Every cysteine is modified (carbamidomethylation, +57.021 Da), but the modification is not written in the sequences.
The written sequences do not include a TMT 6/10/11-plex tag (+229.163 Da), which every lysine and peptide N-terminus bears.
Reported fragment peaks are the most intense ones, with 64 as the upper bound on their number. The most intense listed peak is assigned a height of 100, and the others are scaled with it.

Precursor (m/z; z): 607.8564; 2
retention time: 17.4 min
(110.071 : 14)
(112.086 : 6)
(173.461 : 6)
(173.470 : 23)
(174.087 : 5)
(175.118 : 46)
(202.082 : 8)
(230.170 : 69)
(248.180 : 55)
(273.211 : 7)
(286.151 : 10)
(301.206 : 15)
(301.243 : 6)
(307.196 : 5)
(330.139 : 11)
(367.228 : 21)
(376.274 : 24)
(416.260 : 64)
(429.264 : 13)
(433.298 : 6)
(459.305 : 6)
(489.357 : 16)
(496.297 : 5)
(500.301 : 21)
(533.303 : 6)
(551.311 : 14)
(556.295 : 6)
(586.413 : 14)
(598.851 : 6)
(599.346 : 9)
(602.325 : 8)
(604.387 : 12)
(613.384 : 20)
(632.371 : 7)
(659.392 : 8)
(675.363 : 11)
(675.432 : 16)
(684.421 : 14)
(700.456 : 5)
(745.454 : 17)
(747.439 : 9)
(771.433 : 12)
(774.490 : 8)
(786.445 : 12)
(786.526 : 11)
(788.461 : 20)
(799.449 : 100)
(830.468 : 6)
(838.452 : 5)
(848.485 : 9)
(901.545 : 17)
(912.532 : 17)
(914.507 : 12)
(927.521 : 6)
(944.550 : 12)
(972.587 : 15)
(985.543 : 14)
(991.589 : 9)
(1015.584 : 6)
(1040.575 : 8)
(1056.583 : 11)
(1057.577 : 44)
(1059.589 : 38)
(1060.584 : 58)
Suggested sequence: AQALADLQR
Assignment confidence: 0.99
Molecular formula: C49[13C]4H92N15[15N]O16
Calculated mass: 1213.6982 Da
Share of listed intensity explained: 41%
Bond coverage: 8 of 8
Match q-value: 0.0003
Protein: CBM1 domain-containing protein (CTHT_0019690, G0S353)
Protein positions: 242-250
Taxon: Chaetomium thermophilum
Ions assigned: 175.118 -> y(1) | 416.260 -> y(3) | 602.325 -> y(5) | 786.445 -> y(7) | 914.507 -> y(8) | 301.206 -> b(1) | 429.264 -> b(2) | 500.301 -> b(3) | 613.384 -> b(4) | 684.421 -> b(5) | 799.449 -> b(6) | 912.532 -> b(7) | 286.151 -> y(2)-NH3 | 273.211 -> a(1) | 598.851 -> p-H2O++ | 599.346 -> p-NH3++ | 112.086 -> immonium R-NH3 | 230.170 -> intact tag

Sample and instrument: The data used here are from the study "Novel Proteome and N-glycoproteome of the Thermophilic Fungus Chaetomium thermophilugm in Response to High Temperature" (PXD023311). Origin (species): Thermochaetoides thermophila. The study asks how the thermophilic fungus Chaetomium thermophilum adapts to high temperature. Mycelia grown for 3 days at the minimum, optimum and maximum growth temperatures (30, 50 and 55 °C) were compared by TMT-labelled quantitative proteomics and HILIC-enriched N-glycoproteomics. Sample conditions: strain: CGMCC 3.17990; material: mycelium; medium: CCM medium; time: 3 days growth; temperature: 30, 50 and 55 °C mixed in one TMT set; fraction: 8. Peptides were produced with trypsin as the protease. Data were collected with HCD fragmentation on Q Exactive Plus.